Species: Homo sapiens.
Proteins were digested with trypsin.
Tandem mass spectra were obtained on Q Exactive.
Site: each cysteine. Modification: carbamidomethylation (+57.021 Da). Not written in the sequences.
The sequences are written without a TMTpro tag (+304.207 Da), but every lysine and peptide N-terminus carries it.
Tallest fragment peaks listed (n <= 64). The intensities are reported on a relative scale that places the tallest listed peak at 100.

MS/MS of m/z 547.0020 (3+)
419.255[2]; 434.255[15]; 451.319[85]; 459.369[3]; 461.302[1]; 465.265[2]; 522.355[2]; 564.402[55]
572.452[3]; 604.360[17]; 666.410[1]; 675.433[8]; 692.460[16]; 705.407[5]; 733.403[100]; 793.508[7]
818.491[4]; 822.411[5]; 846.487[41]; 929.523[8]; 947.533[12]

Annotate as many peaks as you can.
451.319 = y1, 564.402 = y2, 692.460 = y3, 793.508 = y4, 434.255 = b1, 604.360 = b3, 733.403 = b4, 846.487 = b5, 947.533 = b6, 675.433 = y3-NH3, 929.523 = b6-H2O, 705.407 = a4, 818.491 = a5

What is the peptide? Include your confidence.
EIGELTQLK
Probability correct: 99%

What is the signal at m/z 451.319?
m/z 451.319: y1, the last residue (K), charge 1+.

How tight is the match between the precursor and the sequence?
Error -0.5 ppm vs. calculated m/z 547.0022.